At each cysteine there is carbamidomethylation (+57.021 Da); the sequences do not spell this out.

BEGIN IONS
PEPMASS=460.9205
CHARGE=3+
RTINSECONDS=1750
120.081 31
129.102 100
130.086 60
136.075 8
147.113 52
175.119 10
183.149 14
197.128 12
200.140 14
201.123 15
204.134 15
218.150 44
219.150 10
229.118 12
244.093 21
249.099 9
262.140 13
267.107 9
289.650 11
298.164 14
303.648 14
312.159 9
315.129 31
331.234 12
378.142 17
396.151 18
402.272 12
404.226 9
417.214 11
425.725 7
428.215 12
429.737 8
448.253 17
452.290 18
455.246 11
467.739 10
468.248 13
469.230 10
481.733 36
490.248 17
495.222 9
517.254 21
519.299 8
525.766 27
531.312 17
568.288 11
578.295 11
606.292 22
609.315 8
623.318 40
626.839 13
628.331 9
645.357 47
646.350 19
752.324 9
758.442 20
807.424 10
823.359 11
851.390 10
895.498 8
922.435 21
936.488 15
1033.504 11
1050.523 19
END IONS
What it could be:
* KVEEHINEAIAK (99%)
Monoisotopic mass: 1379.7409 Da; Explained intensity: 73%; Precursor neutral mass: 1379.740 Da; Stretches of unproven order: K1-E4
Peak identities: 129.102 y1-H2O; 130.086 y1-NH3; 147.113 y1; 200.140 y2-H2O; 201.123 y2-NH3; 218.150 y2; 229.118 internal VE; 244.093 internal NE; 249.099 internal EH-H2O; 267.107 internal EH; 303.648 b5-NH3++; 312.159 b5++; 315.129 internal NEA; 331.234 y3; 378.142 internal EEH-H2O; 396.151 internal EEH; 402.272 y4; 417.214 b7-NH3++; 425.725 b7++; 428.215 internal INEA; 448.253 y8++; 455.246 parent-NH3+++; 468.248 b4-H2O; 469.230 b4-NH3; 481.733 b8-NH3++; 490.248 b8++; 495.222 internal VEEH; 517.254 b9-NH3++; 525.766 b9++; 531.312 y5; 568.288 y10-H2O++; 606.292 b5-NH3; 609.315 b11-NH3++; 623.318 b5; 628.331 y6-NH3; 645.357 y6; 758.442 y7; 895.498 y8; 1033.504 b9-NH3; 1050.523 b9

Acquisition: Protein digestion was performed with trypsin. The mass spectrometer used was Q Exactive HF, with HCD as the fragmentation method.